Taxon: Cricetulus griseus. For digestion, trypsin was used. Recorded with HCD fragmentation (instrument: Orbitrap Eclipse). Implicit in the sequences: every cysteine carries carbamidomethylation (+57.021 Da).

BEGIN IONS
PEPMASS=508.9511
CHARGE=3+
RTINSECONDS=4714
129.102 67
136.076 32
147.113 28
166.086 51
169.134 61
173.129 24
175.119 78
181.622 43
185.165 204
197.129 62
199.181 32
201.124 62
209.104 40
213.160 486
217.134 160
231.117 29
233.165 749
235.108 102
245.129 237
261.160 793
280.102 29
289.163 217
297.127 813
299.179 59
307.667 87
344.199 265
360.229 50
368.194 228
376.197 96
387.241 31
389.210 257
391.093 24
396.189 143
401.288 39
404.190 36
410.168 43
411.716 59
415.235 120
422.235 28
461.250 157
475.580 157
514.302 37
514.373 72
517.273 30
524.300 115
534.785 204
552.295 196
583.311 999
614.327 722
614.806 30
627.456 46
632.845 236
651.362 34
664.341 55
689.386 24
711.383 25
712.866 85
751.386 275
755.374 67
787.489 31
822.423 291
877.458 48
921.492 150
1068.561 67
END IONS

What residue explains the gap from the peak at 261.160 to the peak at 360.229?
Peak-to-peak difference 99.069; matches valine (V), residue mass 99.068.

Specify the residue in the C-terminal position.
Arginine, symbol R.

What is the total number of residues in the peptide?
Its length is 14 residues.

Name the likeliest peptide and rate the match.
FLVPFVAHPLDGGR - secure

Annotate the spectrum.
169.134 (internal-VP-CO) | 175.119 (y1) | 185.165 (internal-LV-CO) | 197.129 (internal-VP) | 209.104 (internal-AH) | 213.160 (internal-LV) | 217.134 (internal-PF-CO) | 233.165 (a2) | 245.129 (internal-PF) | 261.160 (b2) | 289.163 (y3) | 307.667 (y6 2+) | 344.199 (internal-VPF) | 360.229 (b3) | 376.197 (y7 2+) | 389.210 (y11 3+) | 404.190 (y4) | 411.716 (y8 2+) | 415.235 (internal-PFVA) | 422.235 (y12 3+) | 461.250 (y9 2+) | 517.273 (y5) | 534.785 (y10 2+) | 552.295 (internal-PFVAH) | 583.311 (y11 2+) | 614.327 (y6) | 632.845 (y12 2+) | 689.386 (y13 2+) | 751.386 (y7) | 822.423 (y8) | 921.492 (y9) | 1068.561 (y10)